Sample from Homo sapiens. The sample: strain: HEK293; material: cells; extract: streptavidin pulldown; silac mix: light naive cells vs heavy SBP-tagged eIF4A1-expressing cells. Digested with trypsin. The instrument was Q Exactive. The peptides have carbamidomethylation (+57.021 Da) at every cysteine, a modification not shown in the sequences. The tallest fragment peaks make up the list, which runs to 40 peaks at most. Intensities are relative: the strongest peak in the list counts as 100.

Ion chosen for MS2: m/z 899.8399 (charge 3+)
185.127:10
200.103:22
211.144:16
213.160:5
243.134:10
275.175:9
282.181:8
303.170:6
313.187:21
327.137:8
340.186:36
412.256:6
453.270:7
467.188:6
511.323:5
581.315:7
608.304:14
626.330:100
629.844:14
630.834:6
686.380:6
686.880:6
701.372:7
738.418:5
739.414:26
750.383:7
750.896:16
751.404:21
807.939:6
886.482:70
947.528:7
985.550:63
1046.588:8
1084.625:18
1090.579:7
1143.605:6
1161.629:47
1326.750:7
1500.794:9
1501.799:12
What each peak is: 185.13 [y1+], 626.33 [y5+], 739.41 [y6+], 886.48 [y7+], 985.55 [y8+], 1084.63 [y9+], 1326.75 [y11+], 200.10 [b2+], 313.19 [b3+], 412.26 [b4+], 511.32 [b5+], 947.53 [b9+], 1046.59 [b10+], 1161.63 [b11+], 581.32 [b11++], 629.84 [b12++], 686.38 [b13++], 1500.79 [b14+], 750.90 [b14++], 1143.61 [b11-H2O+], 211.14 [internal PI], 213.16 [internal LV], 243.13 [internal IE], 282.18 [internal LPA], 340.19 [internal PIE], 453.27 [internal PIEL], 467.19 [internal HDVD], 686.88 [b13++ iso1], 751.40 [b14++ iso1], 1501.80 [b14+ iso1]
Sequence: AQLVVIAHDVDPIELVVFLPALCR(+10.01)
Conf.: 99%
Chemical formula: C118[13C]6H203N27[15N]4O33S | Theoretical neutral mass: 2696.4963 Da | Cleavages seen: 16 of 23 | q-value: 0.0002 | Source protein: Large ribosomal subunit protein eL8 (RPL7A, P62424) | Residues: 152-175 | Protein's organism: Homo sapiens | Residues the ladder does not order: A1-Q2, I6-D9, P20-C23